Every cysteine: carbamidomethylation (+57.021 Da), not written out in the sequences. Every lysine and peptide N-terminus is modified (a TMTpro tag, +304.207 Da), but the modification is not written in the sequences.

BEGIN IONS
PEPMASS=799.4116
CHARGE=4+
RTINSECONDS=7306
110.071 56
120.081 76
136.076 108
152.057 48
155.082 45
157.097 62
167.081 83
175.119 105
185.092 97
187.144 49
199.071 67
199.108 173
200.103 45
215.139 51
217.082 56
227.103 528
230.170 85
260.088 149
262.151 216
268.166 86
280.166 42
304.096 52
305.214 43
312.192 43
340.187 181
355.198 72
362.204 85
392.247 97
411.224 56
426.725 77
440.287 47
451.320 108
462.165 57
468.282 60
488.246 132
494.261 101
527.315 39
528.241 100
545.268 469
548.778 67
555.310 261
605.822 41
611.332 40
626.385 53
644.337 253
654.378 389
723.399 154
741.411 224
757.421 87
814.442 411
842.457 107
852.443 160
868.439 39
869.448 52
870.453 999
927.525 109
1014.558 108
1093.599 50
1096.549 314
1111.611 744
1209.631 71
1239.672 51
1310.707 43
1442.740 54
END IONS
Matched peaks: y1 +R (175.12) | y2 +S (262.15) | y4 +PE (488.25) | y5 +G (545.27) | y6 +V (644.34) | y7 +L (757.42) | y8 +G (814.44) | y9 +L (927.53) | y10 +S (1014.56) | y11 +P (1111.61) | y12 +Q (1239.67) | y13 +A (1310.71) | b1 +S (392.25) | b2 +Y (555.31) | b3 +V (654.38) | b4 +S (741.41) | b5 +E (870.45) | b7 +PE (1096.55) | b8 +L (1209.63) | y5-NH3 (528.24) | y11-H2O (1093.60) | y12-H2O 2+ (611.33) | b4-H2O (723.40) | b5-H2O (852.44) | a2 (527.32) | a3 (626.39) | a5 (842.46) | internal GP (155.08) | internal VG (157.10) | internal PS-H2O (167.08) | internal PS (185.09) | internal TL-CO (187.14) | internal SE-H2O (199.07) | internal EP-CO (199.11) | internal AQ (200.10) | internal TL (215.14) | internal SE (217.08) | internal EP (227.10) | internal SGD (260.09) | internal GDM (304.10) | internal PEL (340.19) | internal PSLG (355.20) | internal PELA (411.22) | internal PSLGL (468.28) | Y immonium (136.08) | cleaved tag (305.21)
Potential peptides:
1. SYVSEPELATLSGDMAQPSLGLVGPESR: very strong, 99%
Modifications: only the fixed ones | Monoisotopic mass: 3193.6137 Da | Mass error: +1.1 ppm | Cleavages seen: 19 of 27 | Source protein: Pleckstrin homology domain-containing family A member 7 (PLEKHA7, Q6IQ23) | Precursor neutral mass: 3193.617 Da | Residues the ladder does not order: P6-E7, A9-M15, P25-E26

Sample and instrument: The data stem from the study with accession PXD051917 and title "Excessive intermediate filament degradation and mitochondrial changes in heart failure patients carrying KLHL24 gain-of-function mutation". The sample was taken from Homo sapiens. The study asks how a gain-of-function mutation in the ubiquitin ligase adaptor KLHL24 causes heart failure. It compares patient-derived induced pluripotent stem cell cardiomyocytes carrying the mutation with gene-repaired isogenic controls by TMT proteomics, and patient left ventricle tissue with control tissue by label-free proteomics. Digestion was done with trypsin. Spectra were recorded on Orbitrap Exploris 480 using HCD fragmentation.